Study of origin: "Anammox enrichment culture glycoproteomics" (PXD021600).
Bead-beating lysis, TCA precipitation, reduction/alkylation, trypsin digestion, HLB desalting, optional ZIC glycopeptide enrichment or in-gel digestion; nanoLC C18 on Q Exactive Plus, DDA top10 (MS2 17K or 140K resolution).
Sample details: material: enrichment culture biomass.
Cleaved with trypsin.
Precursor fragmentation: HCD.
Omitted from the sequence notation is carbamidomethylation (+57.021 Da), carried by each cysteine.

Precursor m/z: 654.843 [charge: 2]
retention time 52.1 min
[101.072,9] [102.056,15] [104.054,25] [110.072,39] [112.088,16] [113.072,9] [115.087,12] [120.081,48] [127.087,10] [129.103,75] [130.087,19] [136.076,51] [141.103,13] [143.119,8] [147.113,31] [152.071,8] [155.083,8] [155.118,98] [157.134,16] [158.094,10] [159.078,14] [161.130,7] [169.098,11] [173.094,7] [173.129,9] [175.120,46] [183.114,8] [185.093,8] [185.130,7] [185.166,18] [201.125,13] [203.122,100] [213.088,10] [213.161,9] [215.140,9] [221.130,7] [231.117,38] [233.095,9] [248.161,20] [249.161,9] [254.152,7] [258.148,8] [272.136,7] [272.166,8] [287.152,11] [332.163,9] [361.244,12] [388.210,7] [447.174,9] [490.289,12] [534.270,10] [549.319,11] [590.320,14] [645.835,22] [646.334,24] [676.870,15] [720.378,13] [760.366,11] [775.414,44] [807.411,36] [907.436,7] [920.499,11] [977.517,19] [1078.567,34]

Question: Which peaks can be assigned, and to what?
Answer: a1 (102.056) | immonium R-17 (112.088) | immonium F (120.081) | y1-17 (158.094) | y1 (175.120) | b2-18 (213.088) | y2-17 (272.136) | y6^2 (388.210) | b4 (534.270) | y4 (549.319) | y9^2 (590.320) | precursor-18^2 (645.835) | precursor-17^2 (646.334) | b6 (760.366) | y6 (775.414) | b7 (907.436)

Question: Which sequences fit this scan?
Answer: ETFRPEFLNR
ID confidence: 99%

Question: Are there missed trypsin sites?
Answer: No, none.